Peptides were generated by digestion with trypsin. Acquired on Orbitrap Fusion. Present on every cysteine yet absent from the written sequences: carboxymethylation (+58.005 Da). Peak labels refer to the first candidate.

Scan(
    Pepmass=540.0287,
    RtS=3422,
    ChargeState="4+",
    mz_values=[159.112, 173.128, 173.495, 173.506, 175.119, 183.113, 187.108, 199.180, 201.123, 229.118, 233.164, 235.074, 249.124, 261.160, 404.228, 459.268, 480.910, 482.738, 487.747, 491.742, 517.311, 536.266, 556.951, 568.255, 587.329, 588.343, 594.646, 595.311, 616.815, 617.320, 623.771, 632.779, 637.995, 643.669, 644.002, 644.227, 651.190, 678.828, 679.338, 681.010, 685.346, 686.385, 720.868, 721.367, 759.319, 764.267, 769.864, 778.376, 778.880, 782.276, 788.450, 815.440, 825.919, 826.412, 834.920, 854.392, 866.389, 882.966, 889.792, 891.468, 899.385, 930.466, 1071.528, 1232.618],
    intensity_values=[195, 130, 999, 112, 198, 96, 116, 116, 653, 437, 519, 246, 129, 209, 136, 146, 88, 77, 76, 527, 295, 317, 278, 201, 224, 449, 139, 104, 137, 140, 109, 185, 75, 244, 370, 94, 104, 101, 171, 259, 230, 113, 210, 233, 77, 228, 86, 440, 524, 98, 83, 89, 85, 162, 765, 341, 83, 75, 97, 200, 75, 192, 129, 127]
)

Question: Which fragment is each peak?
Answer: 175.119 [y1], 201.123 [a2], 229.118 [b2], 459.268 [y4], 480.910 [y13+++], 556.951 [y15+++], 587.329 [y5], 594.646 [y16+++], 616.815 [y11++], 617.320 [y11++ M+1], 643.669 [y17+++], 644.002 [y17+++ M+1], 685.346 [y12++], 686.385 [y6], 720.868 [y13++], 721.367 [y13++ M+1], 769.864 [y14-NH3++], 778.376 [y14++], 778.880 [y14++ M+1], 815.440 [y7], 825.919 [y15-H2O++], 826.412 [y15-NH3++], 834.920 [y15++], 891.468 [y16++], 930.466 [y8], 1232.618 [y11]

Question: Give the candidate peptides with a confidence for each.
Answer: VEFLLN(deam)AHSSKDEVQNAVR - 0.98

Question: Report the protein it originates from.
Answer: Collagen alpha-3(VI) chain (COL6A3, A0A8D0XST9), residues 1281 to 1299 (other genes whose proteins hold it: 97).